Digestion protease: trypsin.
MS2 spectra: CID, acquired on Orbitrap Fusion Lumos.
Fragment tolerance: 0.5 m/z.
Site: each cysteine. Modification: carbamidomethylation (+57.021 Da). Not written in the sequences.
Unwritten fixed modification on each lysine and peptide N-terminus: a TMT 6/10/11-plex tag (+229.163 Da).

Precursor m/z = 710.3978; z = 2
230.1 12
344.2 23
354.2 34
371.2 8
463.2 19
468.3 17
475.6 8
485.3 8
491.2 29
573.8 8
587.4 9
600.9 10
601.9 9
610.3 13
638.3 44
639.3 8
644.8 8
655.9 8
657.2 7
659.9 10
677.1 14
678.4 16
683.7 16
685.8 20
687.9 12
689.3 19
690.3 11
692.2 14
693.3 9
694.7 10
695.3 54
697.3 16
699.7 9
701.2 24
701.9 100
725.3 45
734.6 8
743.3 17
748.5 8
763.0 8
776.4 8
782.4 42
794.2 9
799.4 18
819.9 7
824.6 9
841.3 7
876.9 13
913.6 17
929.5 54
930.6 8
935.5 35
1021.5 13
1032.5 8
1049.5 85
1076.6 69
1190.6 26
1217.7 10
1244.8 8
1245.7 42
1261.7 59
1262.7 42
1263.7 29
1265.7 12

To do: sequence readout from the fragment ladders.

The precursor m/z of 710.3978 at charge 2+ translates to a neutral mass of 1418.781 Da.

y series, C-terminal end first, starting from the mass of water plus a proton (19.018):
y(n) 371.2: +352.2 = a gap that this step does not resolve
y(n) 485.3: +114.1 = N
y(n) 695.3: +210.0 = maybe L/I + P; order not shown
y(n) 782.4: +87.1 = S
y(n) 929.5: +147.1 = F
y(n) 1076.6: +147.1 = F
Between the last y ion and the whole peptide (MH+): 343.2 = N with the terminal +229.16

b series, read from the N-terminus, starting from a proton (1.007):
b1 344.2: +343.2 = N with the terminal +229.16
b2 491.2: +147.0 = F
b3 638.3: +147.1 = F
b4 725.3: +87.0 = S
b6 935.5: +210.2 = maybe L/I + P; order not shown
b7 1049.5: +114.0 = N
b9 1245.7: +196.2 = maybe P + V; order not shown
What remains between the final b ion and the whole peptide (MH+, less water)? 156.1 = R

Putting the steps together: NFFS{210.2}N{196.2}R. This is not a full sequence.

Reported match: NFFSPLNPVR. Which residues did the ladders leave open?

The gap of 210.2 is PL, calculated 210.137.
The gap of 196.2 is PV, calculated 196.121.
Whole peptide: calculated 1418.787 Da, measured 1418.781.

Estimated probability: 99%
Fragment matches: 371.2 (y3) | 485.3 (y4) | 695.3 (y6) | 782.4 (y7) | 929.5 (y8) | 1076.6 (y9) | 344.2 (b1) | 491.2 (b2) | 638.3 (b3) | 725.3 (b4) | 935.5 (b6) | 1049.5 (b7) | 1245.7 (b9) | 354.2 (y3-NH3) | 468.3 (y4-NH3) | 678.4 (y6-NH3) | 1032.5 (b7-NH3) | 463.2 (a2) | 610.3 (a3) | 697.3 (a4) | 1021.5 (a7) | 639.3 (b3 13C) | 930.6 (y8 13C)